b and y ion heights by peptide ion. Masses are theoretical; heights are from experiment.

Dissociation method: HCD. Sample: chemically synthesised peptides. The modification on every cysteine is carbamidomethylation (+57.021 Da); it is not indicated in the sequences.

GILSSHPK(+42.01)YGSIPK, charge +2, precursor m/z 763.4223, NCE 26
147.11 8 y1
171.11 4 b2
244.17 100 y2
284.20 5 b3
357.25 4 y3
371.23 2 b4
466.27 1 y8(2+)
501.30 4 y5
534.80 6 y9(2+)
578.31 7 y10(2+)
585.30 2 b11(2+)
595.32 26 b6
621.83 15 y11(2+)
664.37 5 y6
678.37 23 y12(2+)
834.47 4 y7
862.48 4 b8
931.52 49 y8
1025.54 6 b9
1068.58 9 y9
1082.56 4 b10
1155.62 8 y10
1169.59 17 b11
1242.65 11 y11
1282.68 66 b12
1355.73 3 y12

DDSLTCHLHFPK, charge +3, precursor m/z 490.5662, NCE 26
147.11 4 y1
231.06 33 b2
244.17 20 y2
318.09 8 b3
389.72 3 y6(2+)
391.23 9 y3
469.74 12 y7(2+)
520.26 60 y8(2+)
528.29 5 y4
576.80 33 y9(2+)
620.32 100 y10(2+)
641.38 4 y5
677.83 13 y11(2+)
778.44 5 y6
938.47 3 y7
1039.51 3 y8

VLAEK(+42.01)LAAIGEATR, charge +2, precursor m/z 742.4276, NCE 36
175.12 11 y1
213.16 33 b2
276.17 4 y2
284.20 17 b3
347.20 15 y3
413.24 9 b4
476.25 4 y4
533.27 44 y5
583.34 5 b5
646.35 27 y6
696.43 2 b6
717.39 48 y7
767.47 1 b7
788.43 100 y8
838.50 1 b8
901.51 75 y9
1071.62 33 y10
1200.66 19 y11
1271.70 31 y12
1384.78 1 y13

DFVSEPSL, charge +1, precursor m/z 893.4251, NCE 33
132.10 2 y1
219.13 22 y2
263.10 70 b2
316.19 100 y3
362.17 17 b3
445.23 2 y4
449.20 7 b4
778.40 3 y7

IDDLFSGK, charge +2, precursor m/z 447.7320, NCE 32
147.11 26 y1
229.12 51 b2
344.15 15 b3
438.23 22 y4
666.35 74 y6
781.37 100 y7

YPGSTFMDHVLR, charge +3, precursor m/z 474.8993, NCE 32
175.12 25 y1
261.12 9 b2
262.67 26 y4(2+)
288.20 26 y2
318.14 7 b3
320.18 9 y5(2+)
385.70 12 y6(2+)
387.27 33 y3
459.24 35 y7(2+)
509.76 28 y8(2+)
524.33 61 y4
553.28 30 y9(2+)
581.79 100 y10(2+)
630.31 47 y11(2+)
639.36 56 y5
770.40 60 y6
917.47 37 y7
1018.51 12 y8
1105.55 7 y9
1162.57 16 y10

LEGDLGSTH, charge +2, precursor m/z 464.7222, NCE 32
156.08 81 y1
243.13 46 b2
257.12 40 y2
300.16 5 b3
344.16 17 y3
401.18 49 y4
415.18 6 b4
514.26 44 y5
629.29 10 y6
686.31 100 y7
815.35 38 y8

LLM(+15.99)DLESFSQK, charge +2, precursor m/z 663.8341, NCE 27
147.11 10 y1
227.18 43 b2
275.17 6 y2
362.20 21 y3
374.21 16 b3
489.24 21 b4
509.27 11 y4
550.75 62 y9(2+)
596.30 43 y5
602.32 9 b5
607.29 43 y10(2+)
725.35 58 y6
731.36 6 b6
818.40 3 b7
838.43 27 y7
953.46 84 y8
965.46 1 b8
1100.49 100 y9
1213.58 6 y10

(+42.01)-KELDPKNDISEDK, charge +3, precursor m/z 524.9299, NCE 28
147.11 7 y1
171.11 7 b1
262.14 9 y2
300.16 5 b2
391.18 1 y3
413.24 3 b3
474.74 5 y8(2+)
478.21 6 y4
491.75 1 b8(2+)
523.26 100 y9(2+)
528.27 37 b4
580.78 2 y10(2+)
591.30 4 y5
637.32 3 y11(2+)
701.84 8 y12(2+)
706.33 4 y6
820.37 13 y7
948.46 2 y8
1045.52 2 y9